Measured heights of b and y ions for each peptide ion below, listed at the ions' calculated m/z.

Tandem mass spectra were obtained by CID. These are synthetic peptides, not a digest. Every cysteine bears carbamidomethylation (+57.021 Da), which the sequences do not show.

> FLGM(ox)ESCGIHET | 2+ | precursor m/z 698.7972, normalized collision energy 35
[249.108, 20] y2
[261.160, 60] b2
[318.181, 40] b3
[386.167, 180] y3
[465.217, 60] b4
[466.693, 30] y8++
[499.251, 30] y4
[540.210, 70] y9++
[556.273, 100] y5
[568.721, 160] y10++
[574.747, 110] b10++
[594.259, 200] b5
[625.263, 370] y11++
[639.268, 999] b11++
[681.291, 649] b6
[716.303, 110] y6
[803.335, 150] y7
[841.322, 50] b7
[898.343, 20] b8
[932.378, 180] y8
[1011.427, 140] b9
[1079.413, 50] y9
[1136.435, 360] y10
[1148.486, 50] b10
[1249.519, 10] y11

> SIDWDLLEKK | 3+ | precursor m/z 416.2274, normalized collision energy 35
[201.123, 60] b2
[275.208, 10] y2
[316.150, 30] b3
[466.266, 30] y7++
[523.779, 999] y8++
[580.322, 20] y9++

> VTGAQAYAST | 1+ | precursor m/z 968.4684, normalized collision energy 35
[329.182, 10] b4
[457.241, 50] b5
[512.235, 10] y5
[528.278, 130] b6
[640.294, 70] y6
[691.341, 589] b7
[711.331, 20] y7
[762.378, 999] b8
[768.352, 40] y8
[849.410, 519] b9

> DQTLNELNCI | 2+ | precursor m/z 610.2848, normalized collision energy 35
[244.093, 116] b2
[292.133, 349] y2
[345.140, 116] b3
[406.175, 860] y3
[458.225, 441] b4
[519.260, 813] y4
[572.267, 837] b5
[648.302, 581] y5
[701.310, 906] b6
[762.345, 999] y6
[814.394, 952] b7
[875.429, 116] y7
[928.437, 441] b8
[976.477, 139] y8
[1088.468, 418] b9

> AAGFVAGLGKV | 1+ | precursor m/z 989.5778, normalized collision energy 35
[303.203, 10] y3
[347.171, 80] b4
[416.287, 90] y4
[446.240, 110] b5
[473.308, 500] y5
[517.277, 170] b6
[544.345, 390] y6
[574.298, 180] b7
[643.414, 160] y7
[687.382, 659] b8
[744.404, 370] b9
[790.482, 100] y8
[847.504, 370] y9
[872.499, 999] b10
[918.541, 120] y10

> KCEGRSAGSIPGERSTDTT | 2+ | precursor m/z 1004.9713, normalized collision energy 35
[524.220, 10] y5
[631.298, 20] b5
[680.321, 40] y6
[743.365, 50] b14++
[786.881, 30] b15++
[789.367, 10] b7
[796.387, 110] y16++
[837.405, 10] b16++
[846.389, 30] b8
[860.908, 20] y17++
[894.918, 999] b17++
[933.421, 10] b9
[940.924, 50] y18++
[945.442, 40] b18++
[963.438, 60] y9
[1046.505, 70] b10
[1200.579, 10] b12
[1220.575, 10] y12
[1291.612, 20] y13
[1329.622, 60] b13
[1378.645, 30] y14

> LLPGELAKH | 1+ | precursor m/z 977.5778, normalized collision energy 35
[284.172, 69] y2
[355.209, 42] y3
[468.293, 347] y4
[510.292, 69] b5
[597.336, 55] y5
[623.376, 180] b6
[694.413, 597] b7
[751.410, 999] y7
[822.508, 555] b8
[864.494, 28] y8

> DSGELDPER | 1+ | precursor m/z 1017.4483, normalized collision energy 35
[401.214, 959] y3
[629.325, 100] y5
[815.389, 40] y7
[843.337, 10] b8
[902.421, 999] y8